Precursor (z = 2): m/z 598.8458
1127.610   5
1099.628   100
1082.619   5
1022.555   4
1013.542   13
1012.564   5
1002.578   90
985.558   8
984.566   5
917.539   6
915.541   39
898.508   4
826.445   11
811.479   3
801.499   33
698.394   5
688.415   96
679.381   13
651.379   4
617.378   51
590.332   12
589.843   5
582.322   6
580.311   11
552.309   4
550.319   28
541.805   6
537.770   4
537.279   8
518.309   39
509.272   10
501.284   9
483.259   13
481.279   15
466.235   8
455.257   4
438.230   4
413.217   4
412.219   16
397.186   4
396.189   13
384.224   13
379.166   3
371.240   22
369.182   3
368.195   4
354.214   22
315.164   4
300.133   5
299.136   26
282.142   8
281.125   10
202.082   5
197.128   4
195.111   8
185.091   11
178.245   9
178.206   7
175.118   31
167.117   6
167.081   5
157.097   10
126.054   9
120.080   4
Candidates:
1) PPSNLAVFPVR (99%)
Modifications: none | Share of listed intensity explained: 87% | Peptide ends: one end was not made by the enzyme
Assignments: y1 = 175.12; y3 = 371.24; y4 = 518.31; y5 = 617.38; y6 = 688.42; y7 = 801.50; y8 = 915.54; y9 = 1002.58; y10 = 1099.63; y10^2+ = 550.32; b2 = 195.11; b3 = 282.14; b4 = 396.19; b5 = 509.27; b6 = 580.31; b7 = 679.38; b8 = 826.45; b10 = 1022.56; y3-NH3 = 354.21; y4-NH3 = 501.28; y8-NH3 = 898.51; y9-H2O = 984.57; y9-NH3 = 985.56; y10-NH3^2+ = 541.81; b4-NH3 = 379.17; a2 = 167.12; a4 = 368.20; a5 = 481.28; a7 = 651.38; prec-H2O^2+ = 589.84; prec-NH3^2+ = 590.33; internal PS-CO = 157.10; internal PS-H2O = 167.08; internal PS = 185.09; internal PV = 197.13; internal SN = 202.08; internal PSN-H2O = 281.13; internal PSN = 299.14; internal SNL = 315.16; internal PSNL = 412.22; internal PSNLA = 483.26; internal PSNLAV = 582.32; Imm-F = 120.08

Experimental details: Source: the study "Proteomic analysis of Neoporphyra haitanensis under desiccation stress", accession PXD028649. Sampled organism(s): Pyropia haitanensis. Conditions of this sample: material: thalli; treatment: hydrated (control). For digestion, trypsin was used. The fragmentation method was HCD, and the measurements were made on Orbitrap Fusion Lumos.